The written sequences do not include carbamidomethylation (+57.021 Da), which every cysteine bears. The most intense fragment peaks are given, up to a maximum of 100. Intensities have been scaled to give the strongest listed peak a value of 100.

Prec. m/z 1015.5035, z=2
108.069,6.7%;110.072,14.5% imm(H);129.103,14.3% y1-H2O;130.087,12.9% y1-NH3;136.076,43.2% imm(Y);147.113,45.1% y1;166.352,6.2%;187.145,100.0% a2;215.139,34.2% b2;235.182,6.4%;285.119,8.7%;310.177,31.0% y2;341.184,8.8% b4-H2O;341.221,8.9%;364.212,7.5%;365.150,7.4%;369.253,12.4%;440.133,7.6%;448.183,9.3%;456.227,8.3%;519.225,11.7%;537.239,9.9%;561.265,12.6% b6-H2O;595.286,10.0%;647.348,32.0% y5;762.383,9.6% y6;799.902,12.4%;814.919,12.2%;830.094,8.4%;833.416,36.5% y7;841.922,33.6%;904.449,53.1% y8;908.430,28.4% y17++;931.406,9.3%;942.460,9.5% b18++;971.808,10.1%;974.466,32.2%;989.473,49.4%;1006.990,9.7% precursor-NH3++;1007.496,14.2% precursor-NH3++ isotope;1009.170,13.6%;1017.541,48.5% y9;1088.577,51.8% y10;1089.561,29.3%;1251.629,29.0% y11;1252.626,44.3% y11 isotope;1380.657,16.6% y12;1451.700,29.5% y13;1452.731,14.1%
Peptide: TISGGYAEYALAADHTVYK
Estimated probability: 99%
PTMs: none
Elemental formula: C92H136N22O30
Monoisotopic mass: 2028.9793 Da
Mass error: +6.5 ppm
Bond coverage: 12 of 18
Protein match: Quinone oxidoreductase (CRYZ, Q08257)
Location: 98-116

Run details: Sample: Homo sapiens. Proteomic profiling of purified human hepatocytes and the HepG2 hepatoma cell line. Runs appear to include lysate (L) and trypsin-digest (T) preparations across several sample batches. Sample details: method: Q Exactive, LC-MS/MS. Dissociation method: HCD.